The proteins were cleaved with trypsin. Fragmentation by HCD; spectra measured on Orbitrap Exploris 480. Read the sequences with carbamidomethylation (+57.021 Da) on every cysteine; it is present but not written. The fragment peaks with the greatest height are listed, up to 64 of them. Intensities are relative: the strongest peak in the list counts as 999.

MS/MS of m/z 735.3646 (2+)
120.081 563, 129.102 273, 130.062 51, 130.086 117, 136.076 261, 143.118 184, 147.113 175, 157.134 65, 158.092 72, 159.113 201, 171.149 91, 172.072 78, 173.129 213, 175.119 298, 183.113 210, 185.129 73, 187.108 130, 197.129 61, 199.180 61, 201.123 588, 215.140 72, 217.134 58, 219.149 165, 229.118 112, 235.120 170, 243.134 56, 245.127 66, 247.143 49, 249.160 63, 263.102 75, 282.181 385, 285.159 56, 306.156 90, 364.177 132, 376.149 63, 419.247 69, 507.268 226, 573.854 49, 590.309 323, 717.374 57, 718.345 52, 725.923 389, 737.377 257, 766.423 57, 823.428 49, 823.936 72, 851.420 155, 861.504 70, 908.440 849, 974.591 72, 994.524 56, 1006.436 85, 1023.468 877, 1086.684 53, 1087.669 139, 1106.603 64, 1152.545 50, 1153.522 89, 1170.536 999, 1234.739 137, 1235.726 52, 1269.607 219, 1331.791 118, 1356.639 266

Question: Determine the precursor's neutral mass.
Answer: Neutral mass: 1468.715 Da; formula: (m/z − 1.00728) × 2.

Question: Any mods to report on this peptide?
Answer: Yes, the following: deamidation on N5.

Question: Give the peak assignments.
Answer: y1 (175.119), y2 (306.156), y3 (419.247), y5 (590.309), y6 (737.377), y7 (851.420), y8 (908.440), y9 (1023.468), y10 (1170.536), y11 (1269.607), y12 (1356.639), b2 (201.123), y1-17 (158.092), y9-17 (1006.436), b2-18 (183.113), b3-18 (282.181), a2 (173.129), SV-28 internal (159.113), GN internal (172.072), SV internal (187.108), VF-28 internal (219.149), VF internal (247.143), FN(+0.98) internal (263.102), imm F (120.081)

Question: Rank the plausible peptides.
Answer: ISVFN(+0.98)GNFGNLMR
Confidence: 99%
Competing matches: none found

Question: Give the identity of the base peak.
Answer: m/z 1170.536: y10, the last 10 residues (FNGNFGNLMR), charge 1+.